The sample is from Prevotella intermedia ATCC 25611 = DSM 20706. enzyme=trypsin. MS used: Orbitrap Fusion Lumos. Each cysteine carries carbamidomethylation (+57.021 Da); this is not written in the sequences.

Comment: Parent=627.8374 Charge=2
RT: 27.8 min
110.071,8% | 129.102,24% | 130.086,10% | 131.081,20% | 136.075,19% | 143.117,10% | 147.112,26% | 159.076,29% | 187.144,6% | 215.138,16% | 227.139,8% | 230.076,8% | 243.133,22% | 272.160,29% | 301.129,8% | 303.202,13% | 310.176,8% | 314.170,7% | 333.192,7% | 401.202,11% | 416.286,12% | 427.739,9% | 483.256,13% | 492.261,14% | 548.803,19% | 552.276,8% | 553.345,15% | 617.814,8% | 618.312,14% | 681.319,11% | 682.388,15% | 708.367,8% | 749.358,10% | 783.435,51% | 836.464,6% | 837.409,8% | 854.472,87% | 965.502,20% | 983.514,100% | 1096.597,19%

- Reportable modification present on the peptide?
  No, there is none to report.

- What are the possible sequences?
    SAIEATEHLGVK	0.99

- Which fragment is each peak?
  147.11 = y1 +K | 303.20 = y3 +GV | 416.29 = y4 +L | 553.35 = y5 +H | 682.39 = y6 +E | 783.44 = y7 +T | 854.47 = y8 +A | 427.74 = y8 2+ | 983.51 = y9 +E | 492.26 = y9 2+ | 1096.60 = y10 +I | 548.80 = y10 2+ | 159.08 = b2 +SA | 272.16 = b3 +I | 401.20 = b4 +E | 129.10 = y1-H2O | 130.09 = y1-NH3 | 836.46 = y8-H2O | 965.50 = y9-H2O | 483.26 = y9-H2O 2+ | 131.08 = a2 | 215.14 = internal-IE-CO | 243.13 = internal-IE | 314.17 = internal-AIE | 110.07 = immonium H